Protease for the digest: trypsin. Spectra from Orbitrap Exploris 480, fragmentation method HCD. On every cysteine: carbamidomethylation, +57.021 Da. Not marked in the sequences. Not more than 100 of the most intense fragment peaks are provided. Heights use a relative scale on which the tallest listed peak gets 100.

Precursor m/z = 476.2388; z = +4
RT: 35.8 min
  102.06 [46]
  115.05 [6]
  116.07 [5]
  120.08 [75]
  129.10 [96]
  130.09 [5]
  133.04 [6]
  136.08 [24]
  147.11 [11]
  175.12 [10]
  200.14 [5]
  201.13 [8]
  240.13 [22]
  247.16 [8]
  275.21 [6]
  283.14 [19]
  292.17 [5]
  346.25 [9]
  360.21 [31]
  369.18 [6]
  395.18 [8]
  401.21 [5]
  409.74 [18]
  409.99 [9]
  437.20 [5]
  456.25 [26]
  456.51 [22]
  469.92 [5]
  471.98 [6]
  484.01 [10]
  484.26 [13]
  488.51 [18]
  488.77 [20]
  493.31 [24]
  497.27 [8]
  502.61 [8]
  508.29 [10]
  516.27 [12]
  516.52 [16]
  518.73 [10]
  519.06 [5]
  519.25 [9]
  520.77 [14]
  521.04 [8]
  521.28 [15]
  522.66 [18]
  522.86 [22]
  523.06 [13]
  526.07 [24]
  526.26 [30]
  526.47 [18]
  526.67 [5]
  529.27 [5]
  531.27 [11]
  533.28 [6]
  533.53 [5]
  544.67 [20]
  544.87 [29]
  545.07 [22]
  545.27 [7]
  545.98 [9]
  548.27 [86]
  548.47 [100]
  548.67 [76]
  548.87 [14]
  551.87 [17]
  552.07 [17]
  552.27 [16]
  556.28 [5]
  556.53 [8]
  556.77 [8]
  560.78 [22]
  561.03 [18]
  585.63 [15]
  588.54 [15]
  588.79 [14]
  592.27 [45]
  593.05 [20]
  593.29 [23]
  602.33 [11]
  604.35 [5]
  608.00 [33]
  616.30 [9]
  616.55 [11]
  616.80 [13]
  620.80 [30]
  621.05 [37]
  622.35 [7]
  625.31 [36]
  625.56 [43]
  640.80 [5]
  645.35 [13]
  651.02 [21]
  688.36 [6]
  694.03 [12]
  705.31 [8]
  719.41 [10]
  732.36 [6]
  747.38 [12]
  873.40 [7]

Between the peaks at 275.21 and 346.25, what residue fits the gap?
The separation is 71.04, consistent with alanine (A) at residue mass 71.04.

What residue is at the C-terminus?
Lysine (K)

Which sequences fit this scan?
{"FYKEEEKNDPEFAKK": "99%"}

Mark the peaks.
y1-H2O (129.10), imm F (120.08), imm E (102.06), b9++ (592.27), y6++ (360.21), y4 (493.31), imm Y (136.08), a2 (283.14), y14+++ (585.63), y1 (147.11), y13+++ (531.27), y6 (719.41), y3 (346.25), y4++ (247.16), b9+++ (395.18), b11++ (705.31), y5 (622.35), y12++ (732.36), y2 (275.21), p-NH3++++ (471.98), b10++ (640.80), y5-H2O (604.35), y1-NH3 (130.09)